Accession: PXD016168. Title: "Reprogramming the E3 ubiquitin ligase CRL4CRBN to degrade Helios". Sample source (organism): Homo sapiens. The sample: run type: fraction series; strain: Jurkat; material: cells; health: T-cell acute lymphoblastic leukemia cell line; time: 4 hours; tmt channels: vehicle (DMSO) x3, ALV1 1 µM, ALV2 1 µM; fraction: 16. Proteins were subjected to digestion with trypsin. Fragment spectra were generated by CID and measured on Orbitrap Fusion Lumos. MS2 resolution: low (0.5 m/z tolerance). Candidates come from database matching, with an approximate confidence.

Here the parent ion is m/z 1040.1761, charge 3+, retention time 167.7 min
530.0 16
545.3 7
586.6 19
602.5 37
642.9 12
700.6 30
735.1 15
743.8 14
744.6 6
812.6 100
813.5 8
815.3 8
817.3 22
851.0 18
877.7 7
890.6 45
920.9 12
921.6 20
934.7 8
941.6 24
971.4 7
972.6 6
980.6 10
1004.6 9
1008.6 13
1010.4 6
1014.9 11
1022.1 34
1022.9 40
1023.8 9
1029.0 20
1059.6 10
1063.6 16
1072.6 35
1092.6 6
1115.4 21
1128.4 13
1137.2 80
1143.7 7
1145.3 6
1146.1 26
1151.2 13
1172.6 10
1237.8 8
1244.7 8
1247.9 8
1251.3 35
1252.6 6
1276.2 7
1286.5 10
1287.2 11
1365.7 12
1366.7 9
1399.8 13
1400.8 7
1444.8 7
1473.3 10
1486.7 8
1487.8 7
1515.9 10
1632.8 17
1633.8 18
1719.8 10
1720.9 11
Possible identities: {"[TMT6plex]-SLTTEC[Carbamidomethyl]HLLDSPGLNC[Carbamidomethyl]SNPFTQLER": "99%"}
Chemical formula: C129[13C]4H213N36[15N]O45S2
Monoisotopic mass: 3117.5062 Da
Mass error: +0.1 ppm
Bond coverage: 12 of 24
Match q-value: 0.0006
From protein: Disks large-associated protein 5 (DLGAP5, Q15398)
Position in protein: 796-820
Organism: Homo sapiens
Neutral mass: 3117.506 Da
Ion assignments:
  545.3 y4
  890.6 y7 +PFT
  1004.6 y8 +N
  1365.7 y11 +NC[Carbamidomethyl]S
  1632.8 y14 +PGL
  817.3 y14++
  1719.8 y15 +S
  921.6 b6
  530.0 b7++ +H
  586.6 b8++ +L
  642.9 b9++ +L
  1399.8 b10 +D
  700.6 b10++
  1486.7 b11 +S
  877.7 b14++ +PGL
  934.7 b15++ +N
  1014.9 b16++ +C[Carbamidomethyl]
  1115.4 b18++ +SN
  1022.1 y18-H2O++
  1143.7 a8
  1366.7 y11 isotope
  1400.8 b10 isotope
  1487.8 b11 isotope
  1633.8 y14 isotope
  1720.9 y15 isotope